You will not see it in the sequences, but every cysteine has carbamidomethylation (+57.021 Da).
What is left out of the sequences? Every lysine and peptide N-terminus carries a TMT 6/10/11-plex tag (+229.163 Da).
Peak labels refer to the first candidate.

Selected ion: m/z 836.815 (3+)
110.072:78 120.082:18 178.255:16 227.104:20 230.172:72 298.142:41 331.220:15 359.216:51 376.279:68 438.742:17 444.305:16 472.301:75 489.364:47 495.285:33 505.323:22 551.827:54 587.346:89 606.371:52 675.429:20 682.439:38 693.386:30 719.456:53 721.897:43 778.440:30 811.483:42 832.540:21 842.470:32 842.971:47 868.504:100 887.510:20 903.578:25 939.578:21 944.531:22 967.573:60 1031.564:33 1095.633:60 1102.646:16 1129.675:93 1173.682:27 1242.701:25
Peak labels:
y1 +K 376.279
y2 +E 505.323
y3 +T 606.371
y4 +L 719.456
y5 +I 832.540
y6 +A 903.578
y8 +PE 1129.675
b1 +E 359.216
b2 +L 472.301
b4 +PL 682.439
b5 +E 811.483
b6 +G 868.504
b7 +V 967.573
b8 +Q 1095.633
b9 +F 1242.701
a1 331.220
a2 444.305
a7 939.578
internal-PE 227.104
internal-PEA 298.142
immonium H 110.072
immonium F 120.082
intact tag 230.172
Assignment: ELPLEGVQFHPEAILTEK (99%)
PTMs: only the fixed ones
Elemental formula: C110[13C]8H188N24[15N]2O33
Share of listed intensity explained: 65%
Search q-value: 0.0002
Protein match: aminodeoxychorismate synthase (Dhaf_4443, B8FVP6)
Observed mass: 2507.423 Da

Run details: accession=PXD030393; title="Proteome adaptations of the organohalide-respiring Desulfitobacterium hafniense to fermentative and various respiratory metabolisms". Sample organism: Desulfitobacterium hafniense DCB-2. Digest: trypsin. Mass spectrometer Orbitrap Fusion Lumos, fragmentation HCD.